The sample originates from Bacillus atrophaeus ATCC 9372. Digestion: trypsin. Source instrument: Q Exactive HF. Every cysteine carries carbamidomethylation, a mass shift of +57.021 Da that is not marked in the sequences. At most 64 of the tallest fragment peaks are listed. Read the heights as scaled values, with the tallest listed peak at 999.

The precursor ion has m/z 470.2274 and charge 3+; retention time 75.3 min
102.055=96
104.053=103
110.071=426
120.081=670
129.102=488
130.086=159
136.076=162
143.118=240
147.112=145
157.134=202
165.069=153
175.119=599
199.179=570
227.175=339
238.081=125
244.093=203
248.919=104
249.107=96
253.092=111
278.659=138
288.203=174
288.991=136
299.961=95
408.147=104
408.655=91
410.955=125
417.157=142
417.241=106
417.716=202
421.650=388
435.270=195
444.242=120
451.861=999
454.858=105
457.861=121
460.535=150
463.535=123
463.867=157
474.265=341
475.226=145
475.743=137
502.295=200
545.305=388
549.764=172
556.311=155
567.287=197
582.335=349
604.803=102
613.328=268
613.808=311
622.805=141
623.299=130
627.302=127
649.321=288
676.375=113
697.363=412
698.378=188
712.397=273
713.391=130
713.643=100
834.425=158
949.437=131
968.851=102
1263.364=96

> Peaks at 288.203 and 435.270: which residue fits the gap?
The residue matching the gap of 147.067 is phenylalanine (F), residue mass 147.068.

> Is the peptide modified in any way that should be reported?
Yes; oxidation on M1.

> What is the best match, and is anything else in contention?
M(ox)QAIDHDFFIR
ID confidence: secure, 99%
Alternative assignments: nothing close

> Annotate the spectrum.
M immonium: 104.053
H immonium: 110.071
F immonium: 120.081
y1: 175.119
y2: 288.203
y6++: 417.716
y3: 435.270
y7++: 475.226
y9++: 567.287
y4: 582.335
y10-NH3++: 622.805
y5: 697.363
y6: 834.425
y7: 949.437

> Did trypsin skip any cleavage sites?
It has none.

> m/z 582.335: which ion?
The peak at m/z 582.335 is assigned to y4, which represents the last 4 residues (FFIR), charge 1+.

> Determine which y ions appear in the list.
y1, y2, y3, y4, y5, y6, y7 and y9.